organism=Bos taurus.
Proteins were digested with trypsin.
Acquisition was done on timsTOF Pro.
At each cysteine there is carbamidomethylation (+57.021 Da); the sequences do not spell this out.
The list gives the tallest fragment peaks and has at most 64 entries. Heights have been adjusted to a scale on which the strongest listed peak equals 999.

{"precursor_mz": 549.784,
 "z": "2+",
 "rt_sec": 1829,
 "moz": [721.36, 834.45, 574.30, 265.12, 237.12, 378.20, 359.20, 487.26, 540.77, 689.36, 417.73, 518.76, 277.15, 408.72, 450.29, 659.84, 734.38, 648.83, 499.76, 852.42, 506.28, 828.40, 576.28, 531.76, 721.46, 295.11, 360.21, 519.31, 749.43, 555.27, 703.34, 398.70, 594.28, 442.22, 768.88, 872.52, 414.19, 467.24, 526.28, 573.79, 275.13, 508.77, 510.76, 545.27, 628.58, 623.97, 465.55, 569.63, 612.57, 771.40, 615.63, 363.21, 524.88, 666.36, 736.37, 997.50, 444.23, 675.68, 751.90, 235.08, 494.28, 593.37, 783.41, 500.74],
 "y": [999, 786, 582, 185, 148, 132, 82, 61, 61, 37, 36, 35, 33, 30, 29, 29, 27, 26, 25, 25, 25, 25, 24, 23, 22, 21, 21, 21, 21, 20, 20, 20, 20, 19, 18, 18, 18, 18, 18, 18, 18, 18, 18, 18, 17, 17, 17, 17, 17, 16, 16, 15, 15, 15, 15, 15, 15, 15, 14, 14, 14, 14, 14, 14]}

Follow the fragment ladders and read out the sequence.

The uncharged mass of the precursor at m/z 549.784 (2+) is 1097.553 Da.

y ladder, starting at 19.018 for water plus a proton, read from the C-terminus:
y? 359.20: +340.18 = a gap that this step does not resolve
y? 487.26: +128.06 = Q
y? 574.30: +87.04 = S
y? 721.36: +147.06 = F
y? 834.45: +113.09 = L/I
y? 997.50: +163.05 = Y
Whole peptide (MH+) minus the last y ion: 101.06 = T

b series, reading in from the N-terminus, initial value a proton (1.007):
b2 265.12: +264.11 = possibly T + Y (order not shown)
b3 378.20: +113.08 = L/I

Partial sequence: TYLFSQ[340.18 Da]. Each L may be isoleucine.

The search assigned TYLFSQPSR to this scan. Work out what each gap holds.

Gap 340.18 -> PSR (340.186)
Whole peptide: calculated 1097.551 Da, measured 1097.553.

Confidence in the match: confident, 99%
Annotated peaks: 237.12 = a2; 265.12 = b2; 359.20 = y3; 378.20 = b3; 408.72 = y7-H2O^2; 417.73 = y7^2; 487.26 = y4; 540.77 = precursor-H2O^2; 574.30 = y5; 594.28 = b5-H2O; 721.36 = y6; 834.45 = y7; 997.50 = y8